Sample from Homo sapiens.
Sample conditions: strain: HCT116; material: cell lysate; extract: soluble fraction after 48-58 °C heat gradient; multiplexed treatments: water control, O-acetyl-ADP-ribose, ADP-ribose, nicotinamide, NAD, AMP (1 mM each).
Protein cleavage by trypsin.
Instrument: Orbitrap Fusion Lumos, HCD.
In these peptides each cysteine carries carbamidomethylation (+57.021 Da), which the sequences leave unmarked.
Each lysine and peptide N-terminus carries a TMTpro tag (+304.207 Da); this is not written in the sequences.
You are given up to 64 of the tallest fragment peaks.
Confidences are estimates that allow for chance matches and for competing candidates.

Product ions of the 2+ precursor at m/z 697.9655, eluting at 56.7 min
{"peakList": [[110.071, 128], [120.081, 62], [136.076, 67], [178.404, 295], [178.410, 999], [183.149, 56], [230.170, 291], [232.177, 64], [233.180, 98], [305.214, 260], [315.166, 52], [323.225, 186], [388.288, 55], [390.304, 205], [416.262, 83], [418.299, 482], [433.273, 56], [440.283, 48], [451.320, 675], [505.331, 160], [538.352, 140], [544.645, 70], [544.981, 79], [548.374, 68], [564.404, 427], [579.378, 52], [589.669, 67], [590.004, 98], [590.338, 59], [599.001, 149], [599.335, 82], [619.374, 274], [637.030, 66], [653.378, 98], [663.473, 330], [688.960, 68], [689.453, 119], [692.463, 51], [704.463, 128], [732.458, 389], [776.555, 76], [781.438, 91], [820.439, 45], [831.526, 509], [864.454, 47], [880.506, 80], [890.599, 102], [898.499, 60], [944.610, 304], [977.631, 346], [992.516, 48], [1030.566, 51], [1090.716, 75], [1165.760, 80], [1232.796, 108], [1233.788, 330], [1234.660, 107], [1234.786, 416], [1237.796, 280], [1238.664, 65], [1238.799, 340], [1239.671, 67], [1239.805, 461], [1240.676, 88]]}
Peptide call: LSNIVLK (low) / ISNIVIK (low)
I/L variants: identical fragment masses.
Neutral mass: 1393.916 Da
What each peak is for the leading candidate: 305.214 -> cleaved tag, 315.166 -> internal-SNI, 390.304 -> a1, 418.299 -> b1, 440.283 -> internal-NIVL, 451.320 -> y1, 505.331 -> b2, 564.404 -> y2, 619.374 -> b3, 663.473 -> y3, 688.960 -> prec-H2O++, 689.453 -> prec-NH3++, 704.463 -> a4, 732.458 -> b4, 776.555 -> y4, 831.526 -> b5, 890.599 -> y5, 944.610 -> b6, 977.631 -> y6